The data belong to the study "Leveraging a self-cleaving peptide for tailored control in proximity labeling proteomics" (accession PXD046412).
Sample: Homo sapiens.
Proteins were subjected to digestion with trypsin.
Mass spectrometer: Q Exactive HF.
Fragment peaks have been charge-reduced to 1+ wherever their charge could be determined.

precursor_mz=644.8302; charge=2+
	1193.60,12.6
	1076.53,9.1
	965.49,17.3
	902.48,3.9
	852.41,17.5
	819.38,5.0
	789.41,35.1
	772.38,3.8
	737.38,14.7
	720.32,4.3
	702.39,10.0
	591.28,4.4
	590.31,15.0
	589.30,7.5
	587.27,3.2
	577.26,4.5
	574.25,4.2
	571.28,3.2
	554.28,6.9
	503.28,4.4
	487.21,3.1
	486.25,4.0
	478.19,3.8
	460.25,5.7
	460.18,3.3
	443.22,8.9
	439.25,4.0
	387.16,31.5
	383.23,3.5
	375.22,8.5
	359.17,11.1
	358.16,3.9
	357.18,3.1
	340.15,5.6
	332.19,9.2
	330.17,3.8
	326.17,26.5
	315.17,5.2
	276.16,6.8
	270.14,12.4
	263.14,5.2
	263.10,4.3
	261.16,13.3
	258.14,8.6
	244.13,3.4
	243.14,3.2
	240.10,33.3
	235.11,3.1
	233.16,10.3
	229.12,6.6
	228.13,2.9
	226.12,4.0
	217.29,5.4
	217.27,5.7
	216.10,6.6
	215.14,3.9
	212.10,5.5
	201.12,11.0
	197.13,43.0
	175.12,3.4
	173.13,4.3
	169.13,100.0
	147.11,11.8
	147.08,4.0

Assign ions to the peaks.
- 147.11: y1
- 212.10: a2
- 240.10: b2
- 244.13: y2-NH3
- 261.16: y2
- 315.17: y3-NH3
- 332.19: y3
- 359.17: a3
- 387.16: b3
- 443.22: y4-NH3
- 460.25: y4
- 571.28: y5-H2O
- 587.27: b5
- 589.30: y5
- 702.39: y6
- 772.38: y7-NH3
- 789.41: y7
- 902.48: y8

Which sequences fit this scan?
(pyro)-QQFLSLEQANK (99%)

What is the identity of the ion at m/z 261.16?
At m/z 261.16 the ion is y2, which denotes the last 2 residues (NK), charge 1+.

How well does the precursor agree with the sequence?
The m/z should be 644.8302 in theory, so the error is -0.1 ppm.